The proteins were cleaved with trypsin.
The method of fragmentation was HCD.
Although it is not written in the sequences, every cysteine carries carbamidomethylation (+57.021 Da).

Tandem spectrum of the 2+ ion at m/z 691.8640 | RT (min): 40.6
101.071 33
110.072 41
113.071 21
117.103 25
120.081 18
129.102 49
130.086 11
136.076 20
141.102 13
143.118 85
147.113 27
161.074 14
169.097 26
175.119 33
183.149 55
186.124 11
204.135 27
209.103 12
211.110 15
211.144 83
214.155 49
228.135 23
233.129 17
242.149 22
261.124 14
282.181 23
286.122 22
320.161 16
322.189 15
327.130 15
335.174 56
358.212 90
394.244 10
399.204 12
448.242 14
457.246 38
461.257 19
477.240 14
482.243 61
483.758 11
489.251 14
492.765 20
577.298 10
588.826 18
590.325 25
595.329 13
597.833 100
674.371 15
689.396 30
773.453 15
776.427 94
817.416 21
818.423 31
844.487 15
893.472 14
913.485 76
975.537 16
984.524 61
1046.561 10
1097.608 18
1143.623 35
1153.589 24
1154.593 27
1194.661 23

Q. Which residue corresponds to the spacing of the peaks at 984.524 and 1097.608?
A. Gap 113.084: leucine or isoleucine (L/I), residue mass 113.084.

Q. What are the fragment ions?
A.
y1 +R: 175.119
y5: 477.240
y6 +L: 590.325
y7 +V: 689.396
y8 +S: 776.427
y9 +H: 913.485
y9++: 457.246
y10 +A: 984.524
y10++: 492.765
y11 +L: 1097.608
y12 +P: 1194.661
y12++: 597.833
b3 +GMP: 286.122
b4 +L: 399.204
y9-H2O++: 448.242
y10-H2O++: 483.758
y12-H2O++: 588.826
a2: 161.074
int PLA: 282.181
int LAH: 322.189
H immonium: 110.072

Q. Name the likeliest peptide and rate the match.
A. GMPLAHSVLSSGAR (0.99)

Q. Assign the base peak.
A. At m/z 597.833: y12++, corresponding to the last 12 residues (PLAHSVLSSGAR), charge 2+.

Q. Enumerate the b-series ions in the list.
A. b3 and b4.

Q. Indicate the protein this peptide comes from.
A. Long-chain fatty acid transport protein 5 (SLC27A5, Q9Y2P5), residues 210 to 223.

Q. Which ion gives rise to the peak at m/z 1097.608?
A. m/z 1097.608 is assigned as y11, that is, the last 11 residues (LAHSVLSSGAR), charge 1+.